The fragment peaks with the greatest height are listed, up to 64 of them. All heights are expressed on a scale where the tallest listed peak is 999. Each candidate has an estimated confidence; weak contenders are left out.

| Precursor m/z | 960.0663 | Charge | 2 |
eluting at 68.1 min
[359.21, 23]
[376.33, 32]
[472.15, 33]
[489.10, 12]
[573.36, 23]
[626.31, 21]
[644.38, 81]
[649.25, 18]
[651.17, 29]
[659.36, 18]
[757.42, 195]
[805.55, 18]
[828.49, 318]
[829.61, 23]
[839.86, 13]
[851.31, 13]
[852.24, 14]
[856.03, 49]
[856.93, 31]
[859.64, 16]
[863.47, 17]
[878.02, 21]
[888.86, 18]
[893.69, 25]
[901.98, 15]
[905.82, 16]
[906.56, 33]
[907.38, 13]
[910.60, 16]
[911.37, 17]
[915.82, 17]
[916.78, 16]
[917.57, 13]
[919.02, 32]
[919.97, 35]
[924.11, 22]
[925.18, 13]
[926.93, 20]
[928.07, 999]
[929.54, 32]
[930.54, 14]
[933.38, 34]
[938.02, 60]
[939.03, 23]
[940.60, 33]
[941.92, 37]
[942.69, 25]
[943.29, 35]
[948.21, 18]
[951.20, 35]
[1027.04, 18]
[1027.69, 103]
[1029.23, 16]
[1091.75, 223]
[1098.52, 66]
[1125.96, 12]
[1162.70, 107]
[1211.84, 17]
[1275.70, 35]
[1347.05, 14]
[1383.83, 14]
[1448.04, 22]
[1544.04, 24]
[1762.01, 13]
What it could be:
- [+229.1629]-EITALAPSTM[+15.9949]K[+42.0106]IK[+229.1629] (prob. 99%)
Mods: a TMT 6/10/11-plex tag on the N-terminus, oxidation on M10, acetylation on K11 and a TMT 6/10/11-plex tag on K13; Chemical formula: C80[13C]8H153N17[15N]2O25S; Calculated monoisotopic mass: 1918.1215 Da; Mass error: -1.8 ppm; Share of listed intensity explained: 33%; Bonds covered: 6 of 12; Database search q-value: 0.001; Neutral mass: 1918.118 Da; Residues whose order the peaks leave open: E1-I2, P7-I12
Identified fragments:
[359.21, 23] ?
[376.33, 32] y1
[472.15, 33] b2
[489.10, 12] ?
[573.36, 23] b3
[626.31, 21] b4-H2O
[644.38, 81] b4
[649.25, 18] ?
[651.17, 29] ?
[659.36, 18] ?
[757.42, 195] b5
[805.55, 18] ?
[828.49, 318] b6
[829.61, 23] b6 isotope
[839.86, 13] ?
[851.31, 13] ?
[852.24, 14] ?
[856.03, 49] ?
[856.93, 31] ?
[859.64, 16] ?
[863.47, 17] ?
[878.02, 21] ?
[888.86, 18] ?
[893.69, 25] ?
[901.98, 15] ?
[905.82, 16] ?
[906.56, 33] ?
[907.38, 13] ?
[910.60, 16] ?
[911.37, 17] ?
[915.82, 17] ?
[916.78, 16] ?
[917.57, 13] ?
[919.02, 32] ?
[919.97, 35] ?
[924.11, 22] ?
[925.18, 13] ?
[926.93, 20] ?
[928.07, 999] ?
[929.54, 32] ?
[930.54, 14] ?
[933.38, 34] ?
[938.02, 60] ?
[939.03, 23] ?
[940.60, 33] ?
[941.92, 37] ?
[942.69, 25] ?
[943.29, 35] ?
[948.21, 18] ?
[951.20, 35] parent-H2O 2+
[1027.04, 18] ?
[1027.69, 103] ?
[1029.23, 16] ?
[1091.75, 223] y7
[1098.52, 66] ?
[1125.96, 12] ?
[1162.70, 107] y8
[1211.84, 17] ?
[1275.70, 35] y9
[1347.05, 14] ?
[1383.83, 14] ?
[1448.04, 22] ?
[1544.04, 24] ?
[1762.01, 13] ?

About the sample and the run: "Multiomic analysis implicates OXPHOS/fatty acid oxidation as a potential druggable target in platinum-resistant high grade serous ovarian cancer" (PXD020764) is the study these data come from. The sample analysed here came from Homo sapiens. Cell lysates digested, acetyl-lysine peptides enriched with an antibody, TMT-10plex labelled with a pooled bridge channel, analysed by LC-MS/MS on an Orbitrap Fusion. Sample details: material: cells; health: high grade serous ovarian cancer; extract: acetyl-lysine peptide enrichment (acetylome); multiplexed conditions: cell line pairs (platinum-sensitive and resistant), carboplatin 8 h, 24 h or vehicle, plus bridge channel. The proteins underwent trypsin digestion. The mass spectrometer used was Orbitrap Fusion, with CID as the fragmentation method. Expect fragment mass errors of up to 0.5 m/z.